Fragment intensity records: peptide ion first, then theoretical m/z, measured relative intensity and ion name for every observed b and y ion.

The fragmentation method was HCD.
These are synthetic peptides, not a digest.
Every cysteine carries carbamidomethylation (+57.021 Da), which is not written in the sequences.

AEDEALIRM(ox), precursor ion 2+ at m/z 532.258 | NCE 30
166.053/10 [y1]
201.087/70 [b2]
316.114/49 [b3]
322.154/38 [y2]
435.238/46 [y3]
445.157/11 [b4]
516.194/10 [b5]
548.323/53 [y4]
619.360/59 [y5]
629.278/6 [b6]
748.402/32 [y6]
863.429/100 [y7]
898.463/5 [b8]
992.472/4 [y8]

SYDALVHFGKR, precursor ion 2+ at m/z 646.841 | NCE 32
175.119/43 [y1]
251.103/27 [b2]
303.214/5 [y2]
322.685/11 [y5(2+)]
360.235/17 [y3]
366.130/60 [b3]
372.219/5 [y6(2+)]
428.761/4 [y7(2+)]
437.167/38 [b4]
464.280/26 [y8(2+)]
507.304/37 [y4]
521.793/19 [y9(2+)]
550.251/14 [b5]
603.325/14 [y10(2+)]
644.363/100 [y5]
743.431/79 [y6]
786.378/8 [b7]
856.515/38 [y7]
927.552/26 [y8]
933.446/4 [b8]
990.468/7 [b9]
1042.579/50 [y9]

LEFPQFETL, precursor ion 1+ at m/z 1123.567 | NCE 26
233.150/2 [y2]
243.134/4 [b2]
390.202/5 [b3]
487.255/2 [b4]
509.261/3 [y4]
615.314/14 [b5]
637.319/2 [y5]
734.372/100 [y6]
762.382/20 [b6]
881.440/38 [y7]
891.425/21 [b7]
992.472/11 [b8]

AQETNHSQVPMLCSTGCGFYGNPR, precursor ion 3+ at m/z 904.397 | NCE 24
175.119/4 [y1]
200.103/7 [b2]
272.172/30 [y2]
386.215/5 [y3]
443.236/19 [y4]
448.696/3 [b8(2+)]
485.714/6 [y8(2+)]
498.231/7 [b9(2+)]
546.757/20 [b10(2+)]
564.748/4 [y10(2+)]
606.299/24 [y5]
608.264/7 [y11(2+)]
612.277/19 [b11(2+)]
668.819/16 [b12(2+)]
681.295/5 [b6]
688.280/10 [y12(2+)]
744.822/9 [y13(2+)]
748.835/11 [b13(2+)]
753.368/9 [y6]
792.351/3 [b14(2+)]
810.389/35 [y7]
842.875/3 [b15(2+)]
858.868/79 [y15(2+)]
871.385/3 [b16(2+)]
896.386/19 [b8]
908.402/3 [y16(2+)]
951.401/5 [b17(2+)]
970.420/18 [y8]
995.454/100 [b9]
1027.441/39 [y9]
1053.446/8 [b19(2+)]
1128.489/19 [y10]
1134.977/3 [b20(2+)]
1163.488/3 [b21(2+)]
1215.521/30 [y11]
1220.509/4 [b22(2+)]
1223.547/12 [b11]
1336.631/15 [b12]
1375.552/23 [y12]
1488.636/6 [y13]
1496.662/6 [b13]
1716.729/3 [y15]

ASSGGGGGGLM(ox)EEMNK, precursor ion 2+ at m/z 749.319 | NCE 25
147.113/25 [y1]
159.076/17 [b2]
261.156/33 [y2]
392.196/33 [y3]
474.194/8 [b7]
521.239/67 [y4]
569.747/8 [y11(2+)]
598.258/25 [y12(2+)]
626.768/42 [y13(2+)]
650.281/25 [y5]
670.284/100 [y14(2+)]
701.321/8 [b10]
713.800/25 [y15(2+)]
797.317/42 [y6]
910.401/17 [y7]
967.422/33 [y8]
1024.444/33 [y9]
1081.465/42 [y10]
1106.442/8 [b13]
1138.487/33 [y11]
1195.508/25 [y12]
1252.530/33 [y13]
1339.562/17 [y14]

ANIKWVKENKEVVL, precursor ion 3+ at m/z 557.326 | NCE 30
132.102/70 [y1]
186.087/65 [b2]
231.170/49 [y2]
299.171/16 [b3]
427.266/7 [b4]
479.782/5 [y8(2+)]
485.279/9 [b8(2+)]
529.316/2 [y9(2+)]
587.376/5 [y5]
606.348/14 [b10(2+)]
613.346/14 [b5]
622.356/11 [y10(2+)]
670.870/30 [b11(2+)]
686.403/21 [y11(2+)]
701.419/5 [y6]
712.414/32 [b6]
720.404/100 [b12(2+)]
742.945/12 [y12(2+)]
769.938/67 [b13(2+)]
799.967/5 [y13(2+)]
830.462/7 [y7]
840.509/2 [b7]
958.557/5 [y8]
969.552/4 [b8]

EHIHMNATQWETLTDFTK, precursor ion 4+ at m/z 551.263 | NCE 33
147.113/21 [y1]
173.089/3 [b4(3+)]
248.160/25 [y2]
267.109/18 [b2]
306.155/2 [y5(2+)]
312.145/2 [b8(3+)]
324.650/1 [b5(2+)]
362.697/1 [y6(2+)]
380.193/12 [b3]
381.671/15 [b6(2+)]
395.229/31 [y3]
417.190/27 [b7(2+)]
467.714/19 [b8(2+)]
477.743/1 [y8(2+)]
510.256/29 [y4]
517.252/11 [b4]
531.743/32 [b9(2+)]
603.274/1 [b15(3+)]
611.304/100 [y5]
624.783/14 [b10(2+)]
689.304/6 [b11(2+)]
720.854/1 [y12(2+)]
724.388/41 [y6]
796.370/2 [b13(2+)]
825.435/81 [y7]
833.372/14 [b7]
934.420/10 [b8]
954.478/9 [y8]
1062.479/20 [b9]
1248.558/2 [b10]

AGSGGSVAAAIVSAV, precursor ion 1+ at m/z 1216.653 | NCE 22
375.224/2 [y4]
516.241/5 [b7]
587.278/10 [b8]
630.382/4 [y7]
658.315/23 [b9]
701.419/7 [y8]
729.353/49 [b10]
842.437/86 [b11]
941.505/100 [b12]
1028.537/35 [b13]
1099.574/39 [b14]

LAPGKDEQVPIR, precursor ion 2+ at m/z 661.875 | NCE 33
175.119/4 [y1]
185.128/3 [b2]
385.256/12 [y3]
484.324/3 [y4]
492.777/7 [y8(2+)]
521.288/8 [y9(2+)]
569.814/100 [y10(2+)]
605.333/10 [y11(2+)]
612.383/4 [y5]
741.425/7 [y6]
856.452/12 [y7]
984.547/2 [y8]
1041.569/6 [y9]
1138.621/7 [y10]

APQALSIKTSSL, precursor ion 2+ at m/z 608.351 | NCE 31
132.102/16 [y1]
169.097/25 [b2]
219.134/23 [y2]
297.156/52 [b3]
306.166/3 [y3]
368.193/55 [b4]
407.214/4 [y4]
481.277/23 [b5]
499.287/6 [b10(2+)]
524.306/3 [y10(2+)]
535.309/53 [y5]
568.309/9 [b6]
572.832/100 [y11(2+)]
648.393/27 [y6]
681.393/6 [b7]
735.425/72 [y7]
809.488/4 [b8]
848.509/54 [y8]
910.536/4 [b9]
919.546/65 [y9]
997.568/5 [b10]
1047.604/29 [y10]

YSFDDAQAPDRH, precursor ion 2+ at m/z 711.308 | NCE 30
156.077/18 [y1]
251.103/20 [b2]
312.178/19 [y2]
524.258/100 [y4]
586.260/34 [y10(2+)]
595.295/65 [y5]
629.776/31 [y11(2+)]
723.353/49 [y6]
794.390/39 [y7]
898.358/10 [b8]
909.417/28 [y8]
1024.444/51 [y9]
1171.513/21 [y10]
1258.545/16 [y11]